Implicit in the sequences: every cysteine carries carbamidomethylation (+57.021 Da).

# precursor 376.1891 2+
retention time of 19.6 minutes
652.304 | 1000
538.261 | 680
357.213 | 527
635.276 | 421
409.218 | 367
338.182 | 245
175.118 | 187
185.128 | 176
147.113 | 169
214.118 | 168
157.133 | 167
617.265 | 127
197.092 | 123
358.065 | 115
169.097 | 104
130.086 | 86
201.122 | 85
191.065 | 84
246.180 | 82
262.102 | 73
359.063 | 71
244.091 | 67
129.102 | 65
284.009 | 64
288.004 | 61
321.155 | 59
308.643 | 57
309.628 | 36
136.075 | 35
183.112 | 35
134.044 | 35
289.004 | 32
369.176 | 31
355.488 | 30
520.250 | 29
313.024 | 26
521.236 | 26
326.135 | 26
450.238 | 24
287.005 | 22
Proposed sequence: VNEAYR (near certain, 99%)
PTMs: none | Monoisotopic mass: 750.3661 Da | Matched intensity: 59% | Measured neutral mass: 750.364 Da | Order taken from the database: none
Assignments: 175.118 [y1], 338.182 [y2], 409.218 [y3], 538.261 [y4], 652.304 [y5], 214.118 [b2], 321.155 [y2-NH3], 520.250 [y4-H2O], 521.236 [y4-NH3], 635.276 [y5-NH3], 197.092 [b2-NH3], 326.135 [b3-NH3], 244.091 [int. NE], 136.075 [Imm-Y]

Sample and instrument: Biological source: Homo sapiens. Proteins were proteolysed with trypsin. Tandem mass spectra were obtained by HCD.